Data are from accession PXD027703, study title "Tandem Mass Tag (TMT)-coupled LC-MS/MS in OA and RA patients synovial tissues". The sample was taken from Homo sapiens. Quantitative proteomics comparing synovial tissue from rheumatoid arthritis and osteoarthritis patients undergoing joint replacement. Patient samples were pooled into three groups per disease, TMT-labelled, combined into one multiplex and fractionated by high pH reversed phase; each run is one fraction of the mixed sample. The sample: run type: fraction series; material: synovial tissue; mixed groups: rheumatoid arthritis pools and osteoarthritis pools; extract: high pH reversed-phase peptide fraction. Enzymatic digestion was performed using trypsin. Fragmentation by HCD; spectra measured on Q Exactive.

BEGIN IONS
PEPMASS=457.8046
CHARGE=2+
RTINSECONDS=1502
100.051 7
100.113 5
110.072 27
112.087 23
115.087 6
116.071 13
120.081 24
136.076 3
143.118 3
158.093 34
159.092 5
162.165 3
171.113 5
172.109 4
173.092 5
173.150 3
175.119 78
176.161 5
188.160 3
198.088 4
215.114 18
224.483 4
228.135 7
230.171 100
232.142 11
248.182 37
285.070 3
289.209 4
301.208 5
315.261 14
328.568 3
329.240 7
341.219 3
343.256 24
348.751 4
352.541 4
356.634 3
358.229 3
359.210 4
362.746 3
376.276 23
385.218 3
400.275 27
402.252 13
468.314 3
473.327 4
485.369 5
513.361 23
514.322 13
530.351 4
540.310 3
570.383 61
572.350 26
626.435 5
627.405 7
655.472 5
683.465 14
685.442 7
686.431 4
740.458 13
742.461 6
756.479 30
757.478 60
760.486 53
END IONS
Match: (tmt)-IGLGLGR
Estimated confidence: fairly high
Competing matches: none in contention
Mods: a TMT 6/10/11-plex tag on the N-terminus
Molecular formula: C38[13C]4H76N11[15N]O10
Monoisotopic mass: 913.5912 Da
Precursor error: +3.8 ppm
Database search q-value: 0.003
From protein: V-type proton ATPase 116 kDa subunit a 3 (TCIRG1, Q13488)
Location: 758-764
Species: Homo sapiens
Measured neutral mass: 913.595 Da
Matched peaks: 175.119 y1 +R, 232.142 y2 +G, 402.252 y4 +GL, 572.350 y6 +GL, 343.256 b1 +(tmt)-I, 400.275 b2 +G, 513.361 b3 +L, 570.383 b4 +G, 683.465 b5 +L, 158.093 y1-NH3, 215.114 y2-NH3, 385.218 y4-NH3, 315.261 a1, 485.369 a3, 655.472 a5, 228.135 int(GLG), 341.219 int(GLGL), 112.087 imm(R-NH3), 230.171 intact tag